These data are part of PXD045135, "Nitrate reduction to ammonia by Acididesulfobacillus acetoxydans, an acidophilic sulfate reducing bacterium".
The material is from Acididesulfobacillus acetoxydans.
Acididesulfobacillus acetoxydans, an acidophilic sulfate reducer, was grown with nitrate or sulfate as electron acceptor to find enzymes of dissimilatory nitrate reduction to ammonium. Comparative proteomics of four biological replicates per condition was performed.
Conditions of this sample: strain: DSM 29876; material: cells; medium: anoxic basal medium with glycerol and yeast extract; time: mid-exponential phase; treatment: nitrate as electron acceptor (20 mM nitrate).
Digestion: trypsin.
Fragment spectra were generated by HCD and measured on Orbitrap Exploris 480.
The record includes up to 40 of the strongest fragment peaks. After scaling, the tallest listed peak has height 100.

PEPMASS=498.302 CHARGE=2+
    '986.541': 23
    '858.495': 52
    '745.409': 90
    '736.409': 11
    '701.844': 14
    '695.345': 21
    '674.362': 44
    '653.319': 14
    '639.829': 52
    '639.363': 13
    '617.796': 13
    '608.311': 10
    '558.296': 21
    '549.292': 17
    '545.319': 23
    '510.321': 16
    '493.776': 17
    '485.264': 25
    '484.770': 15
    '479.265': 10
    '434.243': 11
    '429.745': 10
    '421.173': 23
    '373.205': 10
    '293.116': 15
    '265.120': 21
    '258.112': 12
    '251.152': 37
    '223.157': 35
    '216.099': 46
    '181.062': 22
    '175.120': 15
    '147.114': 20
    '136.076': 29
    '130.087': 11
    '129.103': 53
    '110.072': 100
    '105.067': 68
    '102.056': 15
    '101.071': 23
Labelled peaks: 147.11 y1; 251.15 b2; 479.27 b4; 608.31 b5; 736.41 b6; 129.10 y1-H2O; 130.09 y1-NH3; 223.16 a2; 102.06 Imm-E; 110.07 Imm-H
Putative IDs:
#1 HLLDEKLK (confident, 99%)
Molecular formula: C45H78N12O13
Matched intensity: 28%
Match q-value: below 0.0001
Organism: Acididesulfobacillus acetoxydans
Precursor neutral mass: 994.589 Da
Order taken from the database: H1-L2, L3-D4